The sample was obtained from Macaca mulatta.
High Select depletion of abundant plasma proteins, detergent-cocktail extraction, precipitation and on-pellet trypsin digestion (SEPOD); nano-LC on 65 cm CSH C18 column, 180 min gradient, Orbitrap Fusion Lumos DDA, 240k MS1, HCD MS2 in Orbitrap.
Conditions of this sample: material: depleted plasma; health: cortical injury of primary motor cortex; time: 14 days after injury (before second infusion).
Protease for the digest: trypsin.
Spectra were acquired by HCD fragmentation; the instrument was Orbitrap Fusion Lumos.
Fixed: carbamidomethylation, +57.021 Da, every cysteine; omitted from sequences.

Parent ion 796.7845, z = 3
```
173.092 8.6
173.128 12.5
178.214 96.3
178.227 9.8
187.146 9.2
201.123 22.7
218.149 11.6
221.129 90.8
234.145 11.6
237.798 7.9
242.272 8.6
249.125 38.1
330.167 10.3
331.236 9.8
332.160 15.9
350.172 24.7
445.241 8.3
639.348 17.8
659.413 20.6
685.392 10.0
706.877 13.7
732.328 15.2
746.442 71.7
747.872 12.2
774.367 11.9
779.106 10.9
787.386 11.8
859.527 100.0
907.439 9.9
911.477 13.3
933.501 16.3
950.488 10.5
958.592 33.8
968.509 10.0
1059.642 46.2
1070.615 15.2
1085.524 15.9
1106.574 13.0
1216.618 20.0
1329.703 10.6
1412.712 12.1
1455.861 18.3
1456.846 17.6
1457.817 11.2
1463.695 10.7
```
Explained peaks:
| m/z | ion |
|---|---|
| 201.123 | y2-NH3 |
| 218.149 | y2 |
| 221.129 | a2 |
| 249.125 | b2 |
| 330.167 | int. TLD |
| 331.236 | y3 |
| 332.160 | b3-H2O |
| 350.172 | b3 |
| 445.241 | b4-H2O |
| 659.413 | y6 |
| 706.877 | b13-H2O++ |
| 746.442 | y7 |
| 859.527 | y8 |
| 933.501 | b8 |
| 958.592 | y9 |
| 1059.642 | y10 |
| 1070.615 | y20++ |
| 1216.618 | b11 |
| 1329.703 | b12 |
| 1455.861 | y14 |
Candidate: TFTLDIKNPEGITVISQSLIAK - firm, 99%
PTMs: none
Elemental formula: C108H182N26O34
Precursor mass error: +0.2 ppm
Bonds covered: 11 of 21
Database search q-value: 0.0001
Protein: Complement C3 (LOC714514, A0A5F7ZKP5)
Position in protein: 258-279
Species: Macaca mulatta
Observed mass: 2387.332 Da
Residues whose order the peaks leave open: T1-F2, L4-N8, P9-G11, Q17-L19, A21-K22